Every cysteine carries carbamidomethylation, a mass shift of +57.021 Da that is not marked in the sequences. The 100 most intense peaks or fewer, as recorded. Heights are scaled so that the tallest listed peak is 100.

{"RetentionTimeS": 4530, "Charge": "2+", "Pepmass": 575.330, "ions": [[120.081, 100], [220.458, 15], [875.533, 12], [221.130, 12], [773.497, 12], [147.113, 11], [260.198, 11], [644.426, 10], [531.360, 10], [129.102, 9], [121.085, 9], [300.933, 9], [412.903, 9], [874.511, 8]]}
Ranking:
- GAFTEITGILK, near certain
Mods: none | Backbone bonds with an ion: 5 of 10 | Source protein: Phosphate-binding protein PstS 2 (pstS2, P0C2M5) | Location: 50-60
Fragment annotation:
m/z 147.113: y1
m/z 260.198: y2
m/z 531.360: y5
m/z 644.426: y6
m/z 874.511: y8
m/z 129.102: y1-H2O
m/z 120.081: Imm-F
m/z 121.085: Imm-F+i

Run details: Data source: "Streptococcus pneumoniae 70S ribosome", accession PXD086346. The sample was taken from Streptococcus pneumoniae TIGR4. Recorded for this sample: strain: TIGR4; material: purified 70S ribosome; genotype: wild type; extract: in-gel trypsin digest, three gel slices. Proteins were digested with trypsin. MS instrument: Q Exactive HF.